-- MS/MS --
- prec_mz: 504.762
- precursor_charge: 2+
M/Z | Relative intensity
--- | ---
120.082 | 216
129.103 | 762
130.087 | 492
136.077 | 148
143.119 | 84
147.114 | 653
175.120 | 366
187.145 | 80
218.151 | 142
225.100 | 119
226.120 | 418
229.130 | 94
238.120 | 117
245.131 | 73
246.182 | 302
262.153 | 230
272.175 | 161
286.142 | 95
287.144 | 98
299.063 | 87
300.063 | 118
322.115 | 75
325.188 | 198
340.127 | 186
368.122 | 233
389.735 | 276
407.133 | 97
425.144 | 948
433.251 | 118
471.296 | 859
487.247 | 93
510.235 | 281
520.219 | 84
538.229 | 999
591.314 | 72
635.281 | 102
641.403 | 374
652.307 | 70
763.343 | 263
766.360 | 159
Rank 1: [Formyl]-DSHGIPQVK (0.80) / DS[Formyl]HGIPQVK (0.10) / none of these (0.10)
The doubt is over which residue is modified.
Peak annotations for the first candidate: y1-H2O 129.103, y1-NH3 130.087, y1 147.114, int SH 225.100, int PQ 226.120, y2 246.182, int PQV 325.188, a3 340.127, b3 368.122, y7²⁺ 389.735, b4-H2O 407.133, b4 425.144, y8²⁺ 433.251, y4 471.296, a5 510.235, b5-H2O 520.219, b5 538.229, b6 635.281, y6 641.403, b7 763.343

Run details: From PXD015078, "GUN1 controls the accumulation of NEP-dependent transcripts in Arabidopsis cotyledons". The sample originates from Arabidopsis thaliana. Proteolytic enzyme: trypsin. Instrument: Q Exactive.